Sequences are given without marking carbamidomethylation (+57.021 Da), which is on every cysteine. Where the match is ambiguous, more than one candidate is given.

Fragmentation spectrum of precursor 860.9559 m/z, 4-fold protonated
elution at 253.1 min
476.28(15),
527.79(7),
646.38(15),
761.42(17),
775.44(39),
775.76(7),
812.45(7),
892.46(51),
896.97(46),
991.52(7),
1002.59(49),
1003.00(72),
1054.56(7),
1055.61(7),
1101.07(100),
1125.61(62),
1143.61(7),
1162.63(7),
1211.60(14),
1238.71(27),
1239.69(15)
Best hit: KVVSTLADIEALPVPDPQKDLGYVMDAVSTIR
Estimated confidence: highly likely
Other candidates: none close
Calculated mass: 3439.8273 Da
Cleavages seen: 9 of 31
Organism: Pseudomonas putida
Observed mass: 3439.794 Da
Stretches of unproven order: K1-L12, P13-V14, P15-D16, P17-L21, G22-Y23, A27-V28, S29-R32
Explained peaks: y4 at 476.28, y6 at 646.38, y7 at 761.42, y8 at 892.46, y16++ at 896.97, y9 at 991.52, y18++ at 1003.00, y20++ at 1101.07, y11 at 1211.60

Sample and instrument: Species sampled: Pseudomonas putida KT2440. Sample details: strain: PaW85 (KT2440 isogenic); material: whole cells; genotype: rluA deletion; medium: M9 glucose + casamino acids; time: mid-log phase. The digest was prepared with trypsin. Note that the instrument was LTQ Orbitrap XL.